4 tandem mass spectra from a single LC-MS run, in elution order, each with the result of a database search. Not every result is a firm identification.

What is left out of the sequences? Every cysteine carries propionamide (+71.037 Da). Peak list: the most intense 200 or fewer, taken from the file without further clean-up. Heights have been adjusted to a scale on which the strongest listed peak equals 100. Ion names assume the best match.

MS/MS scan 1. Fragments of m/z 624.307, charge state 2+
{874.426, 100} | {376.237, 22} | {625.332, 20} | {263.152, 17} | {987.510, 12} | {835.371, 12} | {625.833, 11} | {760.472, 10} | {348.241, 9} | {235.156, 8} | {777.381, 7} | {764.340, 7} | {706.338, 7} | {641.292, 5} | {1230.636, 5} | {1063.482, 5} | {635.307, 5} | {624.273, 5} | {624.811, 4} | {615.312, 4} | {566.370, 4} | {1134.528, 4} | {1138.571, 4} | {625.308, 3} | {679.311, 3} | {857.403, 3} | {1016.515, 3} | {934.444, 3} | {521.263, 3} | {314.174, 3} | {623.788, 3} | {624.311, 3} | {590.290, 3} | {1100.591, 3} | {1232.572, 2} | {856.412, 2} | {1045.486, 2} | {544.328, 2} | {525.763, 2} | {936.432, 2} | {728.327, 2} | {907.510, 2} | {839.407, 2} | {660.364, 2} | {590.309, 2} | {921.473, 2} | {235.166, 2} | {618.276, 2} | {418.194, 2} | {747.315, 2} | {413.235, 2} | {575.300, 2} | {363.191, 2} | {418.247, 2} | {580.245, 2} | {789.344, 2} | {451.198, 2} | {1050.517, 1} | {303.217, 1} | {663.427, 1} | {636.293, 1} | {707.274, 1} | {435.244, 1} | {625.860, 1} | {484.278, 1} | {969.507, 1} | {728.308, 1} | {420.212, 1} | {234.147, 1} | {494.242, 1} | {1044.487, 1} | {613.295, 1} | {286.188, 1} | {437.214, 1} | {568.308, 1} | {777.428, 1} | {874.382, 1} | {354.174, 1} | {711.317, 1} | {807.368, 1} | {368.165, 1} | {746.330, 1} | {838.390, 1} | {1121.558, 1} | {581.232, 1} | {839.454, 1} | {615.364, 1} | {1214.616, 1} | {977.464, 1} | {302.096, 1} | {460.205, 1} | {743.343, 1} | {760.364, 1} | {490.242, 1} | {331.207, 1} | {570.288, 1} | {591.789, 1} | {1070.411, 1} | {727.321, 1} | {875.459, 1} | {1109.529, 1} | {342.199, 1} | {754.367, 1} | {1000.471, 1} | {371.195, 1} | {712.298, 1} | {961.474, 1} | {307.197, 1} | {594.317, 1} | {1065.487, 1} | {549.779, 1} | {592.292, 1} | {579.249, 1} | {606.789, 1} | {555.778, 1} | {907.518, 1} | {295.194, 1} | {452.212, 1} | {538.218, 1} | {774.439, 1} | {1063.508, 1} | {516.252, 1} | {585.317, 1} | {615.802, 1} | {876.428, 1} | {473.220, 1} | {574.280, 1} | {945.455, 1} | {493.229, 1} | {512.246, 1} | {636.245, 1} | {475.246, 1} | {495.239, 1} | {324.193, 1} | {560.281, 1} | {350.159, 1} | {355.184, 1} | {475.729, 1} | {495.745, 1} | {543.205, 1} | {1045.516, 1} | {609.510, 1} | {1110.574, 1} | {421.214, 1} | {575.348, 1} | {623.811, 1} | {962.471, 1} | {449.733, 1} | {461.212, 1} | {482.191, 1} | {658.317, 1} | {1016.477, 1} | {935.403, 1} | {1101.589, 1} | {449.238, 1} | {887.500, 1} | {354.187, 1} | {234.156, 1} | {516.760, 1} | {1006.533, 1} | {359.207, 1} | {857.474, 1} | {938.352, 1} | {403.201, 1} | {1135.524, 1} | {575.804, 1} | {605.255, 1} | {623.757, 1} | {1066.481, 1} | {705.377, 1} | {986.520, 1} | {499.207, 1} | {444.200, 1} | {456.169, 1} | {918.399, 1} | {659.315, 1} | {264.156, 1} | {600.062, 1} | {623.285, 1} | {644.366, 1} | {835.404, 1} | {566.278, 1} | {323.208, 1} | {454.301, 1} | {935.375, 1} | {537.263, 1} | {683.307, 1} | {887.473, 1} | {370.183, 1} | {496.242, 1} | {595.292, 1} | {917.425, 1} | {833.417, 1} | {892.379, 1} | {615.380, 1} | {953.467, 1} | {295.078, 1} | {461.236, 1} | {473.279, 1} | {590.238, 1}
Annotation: 234.147 (y2 +SK), 449.238 (y4 +QS), 706.338 (y6 +QE), 835.371 (y7 +E), 418.194 (y7++), 1063.482 (y9 +DL), 1134.528 (y10 +A), 413.235 (b4), 1045.486 (y9-H2O), 615.312 (p-H2O++), 615.802 (p-NH3++), 624.311 (p++), 1135.524 (y10 isotope)
First choice: LADLEQEQSSK, probability 0.55

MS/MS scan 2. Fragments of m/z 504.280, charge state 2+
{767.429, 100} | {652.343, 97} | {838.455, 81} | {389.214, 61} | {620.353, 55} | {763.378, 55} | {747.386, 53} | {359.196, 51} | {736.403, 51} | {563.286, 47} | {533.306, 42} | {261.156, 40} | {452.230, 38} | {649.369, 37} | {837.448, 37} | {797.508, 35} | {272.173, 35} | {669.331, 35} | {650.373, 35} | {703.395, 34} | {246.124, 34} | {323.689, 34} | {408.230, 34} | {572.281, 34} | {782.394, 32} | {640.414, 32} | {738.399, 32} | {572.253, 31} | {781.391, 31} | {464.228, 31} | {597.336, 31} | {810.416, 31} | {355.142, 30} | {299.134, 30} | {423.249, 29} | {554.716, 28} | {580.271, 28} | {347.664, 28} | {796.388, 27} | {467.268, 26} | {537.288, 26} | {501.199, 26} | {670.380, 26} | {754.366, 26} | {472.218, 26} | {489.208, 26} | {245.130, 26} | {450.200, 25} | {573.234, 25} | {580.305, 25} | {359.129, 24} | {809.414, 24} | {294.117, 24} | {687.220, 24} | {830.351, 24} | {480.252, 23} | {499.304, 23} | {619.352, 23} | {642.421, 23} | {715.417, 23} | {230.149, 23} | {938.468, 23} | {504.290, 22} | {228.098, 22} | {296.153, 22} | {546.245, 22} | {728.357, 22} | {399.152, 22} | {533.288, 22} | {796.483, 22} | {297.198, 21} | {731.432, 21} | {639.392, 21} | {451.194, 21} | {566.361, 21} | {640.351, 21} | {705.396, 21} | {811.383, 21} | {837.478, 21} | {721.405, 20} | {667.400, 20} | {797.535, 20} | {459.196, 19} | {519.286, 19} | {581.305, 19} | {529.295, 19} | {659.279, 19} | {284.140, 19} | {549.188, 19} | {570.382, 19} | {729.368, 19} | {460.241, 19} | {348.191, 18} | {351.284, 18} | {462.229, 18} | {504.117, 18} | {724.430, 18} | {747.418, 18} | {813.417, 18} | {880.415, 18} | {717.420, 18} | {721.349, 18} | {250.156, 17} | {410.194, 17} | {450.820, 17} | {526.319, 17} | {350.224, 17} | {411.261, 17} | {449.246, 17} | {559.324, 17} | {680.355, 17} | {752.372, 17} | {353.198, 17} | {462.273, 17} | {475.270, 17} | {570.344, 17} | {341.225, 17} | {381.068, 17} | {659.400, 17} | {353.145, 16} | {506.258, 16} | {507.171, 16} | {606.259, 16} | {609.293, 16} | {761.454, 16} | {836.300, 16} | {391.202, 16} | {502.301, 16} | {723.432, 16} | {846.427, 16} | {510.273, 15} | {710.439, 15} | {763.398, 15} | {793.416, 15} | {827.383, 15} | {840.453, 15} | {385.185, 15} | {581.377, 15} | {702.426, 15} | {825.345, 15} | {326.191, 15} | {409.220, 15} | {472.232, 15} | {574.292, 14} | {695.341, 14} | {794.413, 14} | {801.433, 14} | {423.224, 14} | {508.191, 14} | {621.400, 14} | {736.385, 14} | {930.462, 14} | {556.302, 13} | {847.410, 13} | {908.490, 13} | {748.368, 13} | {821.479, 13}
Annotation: 389.214 (y3 +VDR), 502.301 (y4 +L), 649.369 (y5 +F), 736.403 (y6 +S), 837.448 (y7 +T), 359.196 (b4), 506.258 (b5 +F), 619.352 (b6 +L)
First choice: GITSFLVDR, probability 0.55

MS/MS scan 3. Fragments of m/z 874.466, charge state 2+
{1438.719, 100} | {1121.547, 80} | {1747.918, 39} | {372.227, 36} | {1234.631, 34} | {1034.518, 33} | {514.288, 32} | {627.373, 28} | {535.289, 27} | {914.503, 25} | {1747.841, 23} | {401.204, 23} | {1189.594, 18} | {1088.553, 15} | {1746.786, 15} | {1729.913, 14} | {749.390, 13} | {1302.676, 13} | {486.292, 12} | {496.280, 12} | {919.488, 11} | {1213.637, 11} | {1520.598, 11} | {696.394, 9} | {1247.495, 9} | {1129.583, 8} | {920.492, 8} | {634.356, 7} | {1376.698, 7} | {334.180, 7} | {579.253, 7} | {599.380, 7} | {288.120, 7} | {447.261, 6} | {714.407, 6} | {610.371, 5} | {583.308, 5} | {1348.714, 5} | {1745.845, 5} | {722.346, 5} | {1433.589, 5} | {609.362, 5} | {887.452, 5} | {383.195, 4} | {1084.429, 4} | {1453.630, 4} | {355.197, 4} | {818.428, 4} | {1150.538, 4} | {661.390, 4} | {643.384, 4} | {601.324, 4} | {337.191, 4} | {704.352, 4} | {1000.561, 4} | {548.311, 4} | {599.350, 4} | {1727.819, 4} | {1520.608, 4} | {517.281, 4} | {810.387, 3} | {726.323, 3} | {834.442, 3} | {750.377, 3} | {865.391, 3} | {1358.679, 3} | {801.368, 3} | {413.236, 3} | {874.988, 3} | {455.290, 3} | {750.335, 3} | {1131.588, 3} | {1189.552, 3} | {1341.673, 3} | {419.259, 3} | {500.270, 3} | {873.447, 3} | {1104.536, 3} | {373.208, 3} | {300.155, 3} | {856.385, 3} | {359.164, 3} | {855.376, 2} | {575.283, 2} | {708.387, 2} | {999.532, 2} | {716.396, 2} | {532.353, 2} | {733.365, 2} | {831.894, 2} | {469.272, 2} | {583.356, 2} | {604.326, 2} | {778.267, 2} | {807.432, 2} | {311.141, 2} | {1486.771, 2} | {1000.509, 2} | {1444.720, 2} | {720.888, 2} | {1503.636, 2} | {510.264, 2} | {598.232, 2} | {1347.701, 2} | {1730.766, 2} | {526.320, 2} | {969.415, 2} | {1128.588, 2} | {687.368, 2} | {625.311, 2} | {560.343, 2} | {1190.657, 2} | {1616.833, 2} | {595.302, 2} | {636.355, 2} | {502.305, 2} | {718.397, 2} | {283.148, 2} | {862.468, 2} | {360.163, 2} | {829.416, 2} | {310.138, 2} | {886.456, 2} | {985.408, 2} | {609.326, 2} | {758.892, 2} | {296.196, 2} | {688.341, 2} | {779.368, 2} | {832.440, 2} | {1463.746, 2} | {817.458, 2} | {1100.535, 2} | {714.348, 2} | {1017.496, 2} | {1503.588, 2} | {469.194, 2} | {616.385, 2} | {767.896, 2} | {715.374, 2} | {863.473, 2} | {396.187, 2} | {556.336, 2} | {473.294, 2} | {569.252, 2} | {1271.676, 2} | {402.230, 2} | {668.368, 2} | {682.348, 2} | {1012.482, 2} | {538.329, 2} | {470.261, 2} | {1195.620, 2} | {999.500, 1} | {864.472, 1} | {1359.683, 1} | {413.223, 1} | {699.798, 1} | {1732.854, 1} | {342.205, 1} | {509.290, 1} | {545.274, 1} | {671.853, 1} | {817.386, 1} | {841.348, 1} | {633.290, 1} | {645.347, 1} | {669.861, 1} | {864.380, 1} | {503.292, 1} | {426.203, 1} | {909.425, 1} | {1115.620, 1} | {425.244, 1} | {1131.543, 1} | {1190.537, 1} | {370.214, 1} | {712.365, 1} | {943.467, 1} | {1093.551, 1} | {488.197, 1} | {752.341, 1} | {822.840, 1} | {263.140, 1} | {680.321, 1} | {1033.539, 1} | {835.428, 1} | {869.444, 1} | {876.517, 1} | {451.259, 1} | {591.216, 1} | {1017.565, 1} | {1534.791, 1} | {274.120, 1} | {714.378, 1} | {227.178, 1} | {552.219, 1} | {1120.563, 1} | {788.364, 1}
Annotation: 372.227 (y3 +PQK), 535.289 (y4 +Y), 634.356 (y5 +V), 749.390 (y6 +D), 862.468 (y7 +I), 919.488 (y8 +G), 1033.539 (y9 +N), 1120.563 (y10 +S), 401.204 (b4), 514.288 (b5 +L), 627.373 (b6 +L), 714.407 (b7 +S), 355.197 (y3-NH3), 517.281 (y4-H2O), 1444.720 (y13-NH3), 1616.833 (y15-NH3), 383.195 (b4-H2O), 496.280 (b5-H2O), 609.362 (b6-H2O), 696.394 (b7-H2O), 1195.620 (b12-NH3), 1358.679 (b13-NH3), 373.208 (a4), 486.292 (a5), 599.380 (a6), 288.120 (TAD internal), 300.155 (ADL internal), 342.205 (DLL internal), 610.371 (b6-H2O isotope), 863.473 (y7 isotope), 864.472 (y7 2nd isotope), 920.492 (y8 isotope), 1359.683 (b13-NH3 isotope)
First choice: ITADLLSNGIDVYPQK with an M+1 precursor, probability 0.90

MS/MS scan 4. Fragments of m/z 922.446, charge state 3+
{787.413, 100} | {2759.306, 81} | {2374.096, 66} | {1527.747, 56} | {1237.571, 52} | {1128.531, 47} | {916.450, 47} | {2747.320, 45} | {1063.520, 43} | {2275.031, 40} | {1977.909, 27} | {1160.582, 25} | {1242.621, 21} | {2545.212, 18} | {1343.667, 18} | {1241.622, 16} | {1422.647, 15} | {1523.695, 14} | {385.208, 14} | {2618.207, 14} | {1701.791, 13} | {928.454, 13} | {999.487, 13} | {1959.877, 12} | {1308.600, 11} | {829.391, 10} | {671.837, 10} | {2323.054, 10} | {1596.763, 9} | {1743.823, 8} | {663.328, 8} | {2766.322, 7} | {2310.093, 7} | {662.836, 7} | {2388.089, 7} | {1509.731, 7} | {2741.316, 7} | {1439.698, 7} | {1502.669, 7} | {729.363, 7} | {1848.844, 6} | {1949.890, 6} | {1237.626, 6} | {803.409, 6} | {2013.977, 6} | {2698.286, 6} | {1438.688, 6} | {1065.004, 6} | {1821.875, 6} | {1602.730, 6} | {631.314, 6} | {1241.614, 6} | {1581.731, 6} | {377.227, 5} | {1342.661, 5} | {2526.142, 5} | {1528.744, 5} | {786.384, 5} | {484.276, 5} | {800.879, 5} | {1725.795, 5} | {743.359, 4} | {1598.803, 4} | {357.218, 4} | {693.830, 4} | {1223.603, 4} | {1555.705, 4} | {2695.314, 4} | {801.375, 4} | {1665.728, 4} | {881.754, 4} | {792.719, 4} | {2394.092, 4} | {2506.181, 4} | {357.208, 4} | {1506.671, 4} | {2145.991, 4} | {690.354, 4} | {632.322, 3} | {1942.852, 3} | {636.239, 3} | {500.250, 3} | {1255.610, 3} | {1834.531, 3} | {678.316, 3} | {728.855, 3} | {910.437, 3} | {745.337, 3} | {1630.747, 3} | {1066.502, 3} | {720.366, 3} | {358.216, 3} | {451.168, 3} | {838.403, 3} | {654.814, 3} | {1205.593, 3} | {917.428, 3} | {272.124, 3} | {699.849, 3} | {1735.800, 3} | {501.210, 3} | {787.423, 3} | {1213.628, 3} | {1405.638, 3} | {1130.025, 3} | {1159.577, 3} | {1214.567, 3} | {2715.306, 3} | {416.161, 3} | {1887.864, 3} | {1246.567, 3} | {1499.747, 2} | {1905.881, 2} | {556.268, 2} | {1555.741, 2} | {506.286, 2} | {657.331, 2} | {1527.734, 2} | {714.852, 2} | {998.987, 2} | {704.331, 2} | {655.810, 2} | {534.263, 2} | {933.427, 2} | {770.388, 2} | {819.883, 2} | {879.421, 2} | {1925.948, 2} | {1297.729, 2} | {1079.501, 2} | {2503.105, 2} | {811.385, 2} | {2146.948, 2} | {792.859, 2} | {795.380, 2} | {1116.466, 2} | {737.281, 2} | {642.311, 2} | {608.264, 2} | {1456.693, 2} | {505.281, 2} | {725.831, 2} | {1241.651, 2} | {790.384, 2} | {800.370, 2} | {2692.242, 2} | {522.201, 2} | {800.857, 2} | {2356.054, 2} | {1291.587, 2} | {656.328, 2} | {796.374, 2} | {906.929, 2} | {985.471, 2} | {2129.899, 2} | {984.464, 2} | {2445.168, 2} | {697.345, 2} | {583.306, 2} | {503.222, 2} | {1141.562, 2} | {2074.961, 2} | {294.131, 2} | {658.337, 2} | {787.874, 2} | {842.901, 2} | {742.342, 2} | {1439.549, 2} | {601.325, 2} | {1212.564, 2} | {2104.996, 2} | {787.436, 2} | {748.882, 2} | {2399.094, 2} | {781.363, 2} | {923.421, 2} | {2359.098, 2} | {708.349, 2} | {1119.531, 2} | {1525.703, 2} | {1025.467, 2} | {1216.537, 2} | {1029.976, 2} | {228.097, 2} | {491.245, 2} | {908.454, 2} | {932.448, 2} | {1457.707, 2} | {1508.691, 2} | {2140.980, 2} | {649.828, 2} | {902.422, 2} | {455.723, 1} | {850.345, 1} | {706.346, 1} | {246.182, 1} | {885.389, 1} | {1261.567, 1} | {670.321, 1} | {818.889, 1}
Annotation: no assignments
First choice: not identified

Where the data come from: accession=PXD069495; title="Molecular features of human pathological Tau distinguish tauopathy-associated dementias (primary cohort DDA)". The sample material stems from Homo sapiens. Peptides were generated by digestion with trypsin. The mass spectrometer used for acquisition was timsTOF Pro.